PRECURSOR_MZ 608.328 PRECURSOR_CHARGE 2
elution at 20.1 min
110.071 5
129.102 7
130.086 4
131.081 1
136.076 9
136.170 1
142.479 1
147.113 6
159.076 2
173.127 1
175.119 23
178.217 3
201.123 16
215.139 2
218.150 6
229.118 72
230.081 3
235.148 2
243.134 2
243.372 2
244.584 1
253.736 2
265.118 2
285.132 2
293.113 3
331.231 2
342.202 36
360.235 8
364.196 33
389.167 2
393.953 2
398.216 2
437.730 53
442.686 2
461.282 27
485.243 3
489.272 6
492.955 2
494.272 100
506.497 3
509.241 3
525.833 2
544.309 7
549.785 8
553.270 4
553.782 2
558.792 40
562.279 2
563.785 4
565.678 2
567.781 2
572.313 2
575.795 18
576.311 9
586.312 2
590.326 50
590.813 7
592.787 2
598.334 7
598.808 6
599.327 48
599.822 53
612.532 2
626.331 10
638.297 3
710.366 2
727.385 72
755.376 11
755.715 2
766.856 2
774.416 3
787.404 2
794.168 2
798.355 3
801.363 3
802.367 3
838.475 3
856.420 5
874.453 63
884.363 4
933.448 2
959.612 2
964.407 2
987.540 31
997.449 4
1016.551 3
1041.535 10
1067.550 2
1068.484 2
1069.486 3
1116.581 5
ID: VEIFHETGKR
Match probability: 99%
PTMs: none; Chemical formula: C54H86N16O16; Calculated mass: 1214.6408 Da; Explained intensity: 75%; Measured neutral mass: 1214.641 Da; Residues the ladder does not order: G8-K9
Peak labels:
y8 2+	494.272
b2	229.118
y6	727.385
y7	874.453
y7 2+	437.730
y5	590.326
p-H2O 2+	599.327
y9 2+	558.792
b3	342.202
y6 2+	364.196
y8	987.540
y4	461.282
y1	175.119
a2	201.123
b6	755.376
b5	626.331
b9	1041.535
y3	360.235
y9-H2O 2+	549.785
a5	598.334
b4	489.272
b7	856.420
y9	1116.581
imm H	110.071
internal-EI	243.134
y5-H2O	572.313
internal-FH	285.132
internal-TG	159.076
internal-EI-CO	215.139
internal-IFH	398.216
internal-TG-CO	131.081

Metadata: Sample details: run type: standard. Fragmentation mode: HCD. The sample consists of synthetic peptides.